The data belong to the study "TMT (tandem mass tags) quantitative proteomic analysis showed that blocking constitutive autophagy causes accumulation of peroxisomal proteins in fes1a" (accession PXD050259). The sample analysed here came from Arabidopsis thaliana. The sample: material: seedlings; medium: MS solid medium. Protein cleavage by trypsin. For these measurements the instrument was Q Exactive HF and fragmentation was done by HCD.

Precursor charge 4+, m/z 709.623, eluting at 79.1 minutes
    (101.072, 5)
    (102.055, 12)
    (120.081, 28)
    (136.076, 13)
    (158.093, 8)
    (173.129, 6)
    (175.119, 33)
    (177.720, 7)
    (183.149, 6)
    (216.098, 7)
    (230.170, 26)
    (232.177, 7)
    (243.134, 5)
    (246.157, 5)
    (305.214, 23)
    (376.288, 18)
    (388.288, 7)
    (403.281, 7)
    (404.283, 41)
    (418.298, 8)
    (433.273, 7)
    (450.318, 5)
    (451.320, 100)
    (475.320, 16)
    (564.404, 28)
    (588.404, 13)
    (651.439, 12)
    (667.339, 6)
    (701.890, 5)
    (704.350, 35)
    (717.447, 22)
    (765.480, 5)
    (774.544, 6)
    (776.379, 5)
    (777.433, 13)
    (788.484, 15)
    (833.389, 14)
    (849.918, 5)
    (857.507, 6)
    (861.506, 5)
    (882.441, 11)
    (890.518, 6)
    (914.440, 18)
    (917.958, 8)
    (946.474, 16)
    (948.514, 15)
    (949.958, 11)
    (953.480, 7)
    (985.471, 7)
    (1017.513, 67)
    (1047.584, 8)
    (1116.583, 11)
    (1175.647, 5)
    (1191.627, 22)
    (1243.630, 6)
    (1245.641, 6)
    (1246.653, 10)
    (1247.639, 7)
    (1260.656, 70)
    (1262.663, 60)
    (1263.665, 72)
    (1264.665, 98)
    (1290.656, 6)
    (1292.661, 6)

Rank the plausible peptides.
(+304.21)-QSM(+15.99)LDEIEREFEAATNSLK(+304.21), 99%

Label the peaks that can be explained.
101.07,immonium Q
102.06,immonium E
120.08,immonium F
305.21,tag ion
433.27,b1
451.32,y1
564.40,y2
651.44,y3
667.34,b3
765.48,y4
776.38,b10++
849.92,b11++
914.44,b12++
949.96,b13++
985.47,b14++

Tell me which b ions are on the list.
b1, b3, b10, b11, b12, b13 and b14.